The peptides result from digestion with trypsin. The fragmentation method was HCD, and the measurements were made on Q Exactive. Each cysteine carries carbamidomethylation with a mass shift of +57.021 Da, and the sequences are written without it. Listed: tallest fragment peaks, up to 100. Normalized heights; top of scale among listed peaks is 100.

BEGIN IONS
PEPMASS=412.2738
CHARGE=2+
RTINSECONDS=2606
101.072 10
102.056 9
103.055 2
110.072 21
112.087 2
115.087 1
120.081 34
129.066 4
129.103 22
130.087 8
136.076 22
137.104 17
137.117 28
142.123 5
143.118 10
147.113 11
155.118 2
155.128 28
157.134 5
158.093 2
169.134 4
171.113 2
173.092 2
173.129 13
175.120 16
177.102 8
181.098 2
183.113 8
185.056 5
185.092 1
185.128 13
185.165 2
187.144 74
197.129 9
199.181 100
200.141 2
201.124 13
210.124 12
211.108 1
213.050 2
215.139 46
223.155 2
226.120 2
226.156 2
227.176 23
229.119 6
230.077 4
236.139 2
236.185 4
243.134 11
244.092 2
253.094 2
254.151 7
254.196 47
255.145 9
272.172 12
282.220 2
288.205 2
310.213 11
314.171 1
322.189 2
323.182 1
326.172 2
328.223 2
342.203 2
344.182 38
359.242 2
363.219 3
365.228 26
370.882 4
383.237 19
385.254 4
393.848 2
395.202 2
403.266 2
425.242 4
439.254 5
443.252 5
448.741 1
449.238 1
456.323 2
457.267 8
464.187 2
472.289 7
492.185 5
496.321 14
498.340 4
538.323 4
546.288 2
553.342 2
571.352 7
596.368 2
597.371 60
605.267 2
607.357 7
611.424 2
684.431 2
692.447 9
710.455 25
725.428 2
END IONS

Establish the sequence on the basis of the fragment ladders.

The precursor sits at m/z 412.2738 with charge 2+, so the neutral mass is 822.533 Da.

With water plus a proton (19.018) as the starting point, the y ladder from the C-terminus reads:
y1 155.128: +136.110 = K(+8.01)
y2 254.196: +99.068 = V
y3 383.237: +129.041 = E
y4 496.321: +113.084 = L/I
y5 597.371: +101.050 = T
y6 710.455: +113.084 = L/I
The last y ion falls 113.09 short of MH+, which corresponds to L/I

b series, read from the N-terminus, starting from a proton (1.007):
b2 227.176: +226.169 = a gap consistent with L/I + L/I
b3 328.223: +101.047 = T

ILTIEVK[+8.0142], calculated mass 822.531 Da, is the peptide that was matched. These steps cannot tell L from I.

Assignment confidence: 0.99
Peak labels: 155.128 y1 | 254.196 y2 | 383.237 y3 | 496.321 y4 | 597.371 y5 | 710.455 y6 | 227.176 b2 | 328.223 b3 | 137.117 y1-H2O | 236.185 y2-H2O | 365.228 y3-H2O | 692.447 y6-H2O | 310.213 b3-H2O | 199.181 a2 | 403.266 precursor-H2O++ | 326.172 TIE-H2O internal | 342.203 IEV internal | 344.182 TIE internal | 443.252 TIEV internal | 457.267 LTIE internal | 102.056 imm(E)